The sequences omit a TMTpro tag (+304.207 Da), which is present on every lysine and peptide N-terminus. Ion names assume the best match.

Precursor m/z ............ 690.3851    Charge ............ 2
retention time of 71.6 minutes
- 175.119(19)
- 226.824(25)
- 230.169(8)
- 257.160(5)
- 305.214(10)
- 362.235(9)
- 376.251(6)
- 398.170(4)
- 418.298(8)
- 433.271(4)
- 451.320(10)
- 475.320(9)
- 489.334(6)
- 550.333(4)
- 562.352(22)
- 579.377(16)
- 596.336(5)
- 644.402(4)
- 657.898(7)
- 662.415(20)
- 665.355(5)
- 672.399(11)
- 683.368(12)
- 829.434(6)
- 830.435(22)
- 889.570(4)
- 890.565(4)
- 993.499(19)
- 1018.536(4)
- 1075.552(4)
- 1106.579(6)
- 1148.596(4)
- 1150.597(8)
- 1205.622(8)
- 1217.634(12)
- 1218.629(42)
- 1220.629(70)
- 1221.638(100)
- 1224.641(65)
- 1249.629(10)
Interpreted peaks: 175.12: y1, 550.33: y4, 1018.54: y8, 362.24: b1, 433.27: b2, 596.34: b3, 683.37: b4, 830.44: b5, 993.50: b6, 1106.58: b7, 257.16: y2-NH3, 665.36: b4-H2O, 305.21: tag ion
Best hit: GAYSFYIVR
Reliability: firm
Molecular formula: C60[13C]7H99N13[15N]2O16
Theoretical neutral mass: 1378.7570 Da
Precursor error: -1.0 ppm
Matched intensity: 20%
Bond coverage: 8 of 8
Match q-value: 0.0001
Neutral mass: 1378.756 Da

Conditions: Protease for the digest: trypsin. Mass spectrometer: Orbitrap Fusion Lumos.